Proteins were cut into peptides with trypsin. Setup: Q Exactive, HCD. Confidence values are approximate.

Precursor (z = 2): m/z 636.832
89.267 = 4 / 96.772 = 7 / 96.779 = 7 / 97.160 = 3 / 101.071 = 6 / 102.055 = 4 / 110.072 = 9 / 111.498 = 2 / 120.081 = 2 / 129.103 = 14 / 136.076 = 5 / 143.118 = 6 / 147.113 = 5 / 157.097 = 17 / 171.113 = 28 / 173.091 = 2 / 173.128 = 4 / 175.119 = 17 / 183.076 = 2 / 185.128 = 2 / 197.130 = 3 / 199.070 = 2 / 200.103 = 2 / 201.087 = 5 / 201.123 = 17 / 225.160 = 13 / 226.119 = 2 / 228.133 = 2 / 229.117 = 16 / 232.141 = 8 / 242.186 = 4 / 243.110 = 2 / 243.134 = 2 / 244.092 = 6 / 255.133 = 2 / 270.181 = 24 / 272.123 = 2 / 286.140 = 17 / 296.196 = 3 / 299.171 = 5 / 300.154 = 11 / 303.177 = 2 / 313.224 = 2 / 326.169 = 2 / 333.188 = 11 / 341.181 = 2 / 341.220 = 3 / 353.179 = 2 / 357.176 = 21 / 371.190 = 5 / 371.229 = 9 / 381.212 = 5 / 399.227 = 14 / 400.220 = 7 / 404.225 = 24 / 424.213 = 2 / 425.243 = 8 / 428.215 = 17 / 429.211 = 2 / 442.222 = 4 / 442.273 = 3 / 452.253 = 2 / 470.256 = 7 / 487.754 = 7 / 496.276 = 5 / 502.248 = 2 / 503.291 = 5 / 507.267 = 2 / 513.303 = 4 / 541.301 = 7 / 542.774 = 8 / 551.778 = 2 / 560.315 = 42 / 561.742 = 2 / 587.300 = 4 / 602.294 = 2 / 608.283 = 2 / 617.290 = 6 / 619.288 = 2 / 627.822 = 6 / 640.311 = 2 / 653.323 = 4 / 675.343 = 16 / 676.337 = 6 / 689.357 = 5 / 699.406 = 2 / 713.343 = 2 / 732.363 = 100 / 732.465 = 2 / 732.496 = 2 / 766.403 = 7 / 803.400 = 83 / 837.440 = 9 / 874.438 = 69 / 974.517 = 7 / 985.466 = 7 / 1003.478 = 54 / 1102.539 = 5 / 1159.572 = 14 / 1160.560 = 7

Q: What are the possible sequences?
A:
#1 IGVEAAGDGVATGR (prob. 99%)

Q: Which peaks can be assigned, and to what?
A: 102.055: immonium E; 129.103: int(GV-CO); 143.118: a2; 157.097: int(GV); 171.113: b2; 173.091: int(AT); 175.119: y1; 183.076: int(EA-H2O); 200.103: int(AAG); 201.087: int(EA); 201.123: int(VE-CO); 228.133: int(GVA); 229.117: int(VE); 232.141: y2; 242.186: a3; 244.092: int(AGD); 270.181: b3; 272.123: int(EAA); 286.140: int(GVE); 300.154: int(VEA); 333.188: y3; 357.176: int(GVEA); 371.190: int(VEAA); 371.229: a4; 381.212: b4-H2O; 399.227: b4; 404.225: y4; 429.211: y10-NH3^2; 452.253: b5-H2O; 470.256: b5; 502.248: y11^2; 503.291: y5; 513.303: a6; 541.301: b6; 542.774: y12-H2O^2; 551.778: y12^2; 560.315: y6; 627.822: precursor-H2O^2; 675.343: y7; 676.337: y7 13C; 713.343: b8; 732.363: y8; 803.400: y9; 874.438: y10; 985.466: y11-H2O; 1003.478: y11; 1102.539: y12; 1159.572: y13; 1160.560: y13 13C

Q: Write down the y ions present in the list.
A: y1, y2, y3, y4, y5, y6, y7, y8, y9, y10, y11, y12 and y13.

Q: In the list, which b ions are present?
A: b2, b3, b4, b5, b6 and b8.

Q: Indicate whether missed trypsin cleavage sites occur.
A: The peptide contains none.

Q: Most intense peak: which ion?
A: Ion y8 is the peak at m/z 732.363: the last 8 residues (GDGVATGR), charge 1+.